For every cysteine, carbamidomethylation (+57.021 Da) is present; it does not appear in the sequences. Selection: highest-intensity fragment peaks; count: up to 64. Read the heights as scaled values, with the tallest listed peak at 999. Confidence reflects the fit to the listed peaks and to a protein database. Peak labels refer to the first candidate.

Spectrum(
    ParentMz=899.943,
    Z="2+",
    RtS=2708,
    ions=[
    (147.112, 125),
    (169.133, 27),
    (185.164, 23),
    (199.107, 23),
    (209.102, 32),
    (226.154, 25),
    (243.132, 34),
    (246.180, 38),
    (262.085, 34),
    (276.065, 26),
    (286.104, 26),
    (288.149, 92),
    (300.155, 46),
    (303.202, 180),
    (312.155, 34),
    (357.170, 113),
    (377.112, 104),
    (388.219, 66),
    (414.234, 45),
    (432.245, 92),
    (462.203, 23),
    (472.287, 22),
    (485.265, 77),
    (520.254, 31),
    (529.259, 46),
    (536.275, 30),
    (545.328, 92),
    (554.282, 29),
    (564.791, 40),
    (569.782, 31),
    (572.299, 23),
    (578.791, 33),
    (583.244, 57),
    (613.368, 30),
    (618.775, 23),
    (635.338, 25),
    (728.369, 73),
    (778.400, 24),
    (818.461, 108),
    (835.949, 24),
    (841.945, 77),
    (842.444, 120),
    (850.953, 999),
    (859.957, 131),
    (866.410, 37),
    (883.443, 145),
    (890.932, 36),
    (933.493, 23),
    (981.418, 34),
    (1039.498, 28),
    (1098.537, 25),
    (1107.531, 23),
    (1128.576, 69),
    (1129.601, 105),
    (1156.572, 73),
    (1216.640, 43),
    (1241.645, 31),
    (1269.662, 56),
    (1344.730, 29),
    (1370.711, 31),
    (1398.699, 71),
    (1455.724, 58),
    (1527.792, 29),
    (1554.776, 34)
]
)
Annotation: 850.953 (prec-H3PO4 2+), 303.202 (y_3), 883.443 (b_8-H3PO4), 147.112 (y_1), 357.170 (b_3-H3PO4), 818.461 (y_8), 1129.601 (y_11), 545.328 (y_5), 288.149 (b_2), 432.245 (y_4), 485.265 (b_4-H3PO4), 728.369 (b_14-H3PO4 2+), 1156.572 (b_11-H3PO4), 1398.699 (b_13-H3PO4), 1455.724 (b_14-H3PO4), 583.244 (b_4), 1269.662 (b_12-H3PO4), 300.155 (int(LEG)), 529.259 (b_10-H3PO4 2+), 414.234 (y_4-H2O), 1216.640 (y_12), 246.180 (y_2), 890.932 (prec-H2O 2+), 312.155 (int(PVD)), 243.132 (int(LE)), 1554.776 (b_15-H3PO4), 981.418 (b_8), 578.791 (b_11-H3PO4 2+), 1344.730 (y_13), 635.338 (b_12-H3PO4 2+), 618.775 (b_11-H2O 2+), 572.299 (b_5-H3PO4), 933.493 (y_9)
Proposed peptide: RMS[Phospho]KSPVDSSVLEGVK
P(correct): 0.99
Modifications: phosphorylation on S3 | Formula: C72H128N21O28PS | Monoisotopic mass: 1797.8696 Da | Intensity explained: 71% | Backbone bonds with an ion: 11 of 15 | Protein: PEX5-related protein (Pex5l, Q8C437) | Position in protein: 384-399 | Species: Mus musculus

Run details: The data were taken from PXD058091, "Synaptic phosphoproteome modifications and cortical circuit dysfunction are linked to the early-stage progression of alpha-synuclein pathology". The specimen is from Mus musculus. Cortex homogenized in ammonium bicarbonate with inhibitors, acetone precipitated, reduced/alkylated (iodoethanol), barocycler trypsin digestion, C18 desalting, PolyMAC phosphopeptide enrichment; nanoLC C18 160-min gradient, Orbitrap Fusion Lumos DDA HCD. Sample details: strain: C57; material: sensorimotor cortex homogenate; treatment: alpha-synuclein preformed fibrils; time: 3 months post-injection; extract: phosphopeptide enrichment (PolyMAC). Proteolytic enzyme: trypsin. Fragment spectra were generated by HCD and measured on Orbitrap Fusion Lumos.